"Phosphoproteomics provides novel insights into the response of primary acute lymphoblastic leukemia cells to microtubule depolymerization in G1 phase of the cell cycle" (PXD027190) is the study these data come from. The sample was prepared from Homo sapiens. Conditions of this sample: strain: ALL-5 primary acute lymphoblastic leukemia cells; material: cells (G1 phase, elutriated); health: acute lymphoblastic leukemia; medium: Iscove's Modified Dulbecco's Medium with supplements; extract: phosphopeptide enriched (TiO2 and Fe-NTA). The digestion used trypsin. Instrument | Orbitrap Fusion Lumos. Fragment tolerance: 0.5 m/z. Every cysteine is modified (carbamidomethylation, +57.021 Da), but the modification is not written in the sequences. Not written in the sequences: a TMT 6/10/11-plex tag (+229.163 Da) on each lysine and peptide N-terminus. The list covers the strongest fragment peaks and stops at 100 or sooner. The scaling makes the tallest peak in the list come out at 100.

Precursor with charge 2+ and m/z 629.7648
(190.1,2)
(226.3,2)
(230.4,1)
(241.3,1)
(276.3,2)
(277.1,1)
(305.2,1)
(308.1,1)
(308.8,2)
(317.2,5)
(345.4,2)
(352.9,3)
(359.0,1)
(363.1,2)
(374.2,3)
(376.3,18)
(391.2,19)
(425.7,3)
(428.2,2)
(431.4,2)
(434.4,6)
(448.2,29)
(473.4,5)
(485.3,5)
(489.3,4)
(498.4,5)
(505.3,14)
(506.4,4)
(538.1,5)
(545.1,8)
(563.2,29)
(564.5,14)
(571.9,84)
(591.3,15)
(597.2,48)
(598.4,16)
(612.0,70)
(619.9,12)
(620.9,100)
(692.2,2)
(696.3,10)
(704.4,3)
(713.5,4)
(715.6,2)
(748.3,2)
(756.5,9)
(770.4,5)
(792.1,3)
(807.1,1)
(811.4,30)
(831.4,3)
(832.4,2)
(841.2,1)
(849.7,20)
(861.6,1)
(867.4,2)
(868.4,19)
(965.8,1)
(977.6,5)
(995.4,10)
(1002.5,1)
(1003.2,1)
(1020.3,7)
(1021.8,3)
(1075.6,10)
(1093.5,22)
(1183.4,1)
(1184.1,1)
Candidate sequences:
* DGT(ph)LDGPQM(ox) (0.99)
Calculated mass: 1257.5151 Da | Precursor mass error: -0.1 ppm | Explained intensity: 41% | Precursor neutral mass: 1257.515 Da | Stretches of unproven order: D1-L4, P7-Q8
Assignments: a1 (317.2), y3 (391.2), y4 (448.2), b3-H3PO4 (485.3), y5 (563.2), prec-H2O++ (620.9), b4 (696.3), b5-H3PO4 (713.5), b6-H3PO4 (770.4), b5 (811.4), b7-H3PO4 (867.4), b6 (868.4), b8-H3PO4 (995.4), b8-H2O (1075.6), b8 (1093.5)